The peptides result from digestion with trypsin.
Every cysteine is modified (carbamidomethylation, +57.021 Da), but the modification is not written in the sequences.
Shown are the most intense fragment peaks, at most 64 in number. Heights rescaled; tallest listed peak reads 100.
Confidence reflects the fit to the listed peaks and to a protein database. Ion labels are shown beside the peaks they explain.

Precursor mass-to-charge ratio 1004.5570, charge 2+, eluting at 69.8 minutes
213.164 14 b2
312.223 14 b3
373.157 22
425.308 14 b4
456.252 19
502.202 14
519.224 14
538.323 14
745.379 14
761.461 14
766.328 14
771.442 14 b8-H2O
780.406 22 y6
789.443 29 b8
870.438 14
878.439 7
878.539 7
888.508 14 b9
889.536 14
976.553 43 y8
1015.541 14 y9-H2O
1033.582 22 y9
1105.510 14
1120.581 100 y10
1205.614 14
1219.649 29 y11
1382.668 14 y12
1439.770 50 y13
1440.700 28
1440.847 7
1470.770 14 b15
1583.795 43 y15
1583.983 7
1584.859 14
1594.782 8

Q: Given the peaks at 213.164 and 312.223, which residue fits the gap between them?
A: Peak-to-peak difference 99.059; matches valine (V), residue mass 99.068.

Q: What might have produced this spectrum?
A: VLVLGSGYVSGPVLEYLSR [almost certain, 99%]

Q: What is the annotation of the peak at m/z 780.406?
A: m/z 780.406 is identified as y6, representing the last 6 residues (LEYLSR), charge 1+.

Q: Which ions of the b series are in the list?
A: b2, b3, b4, b8, b9 and b15.

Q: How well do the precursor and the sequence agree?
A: Compared with the calculated m/z (1004.5593), the error amounts to -2.3 ppm.

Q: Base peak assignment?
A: m/z 1120.581 is due to y10, that is, the last 10 residues (SGPVLEYLSR), charge 1+.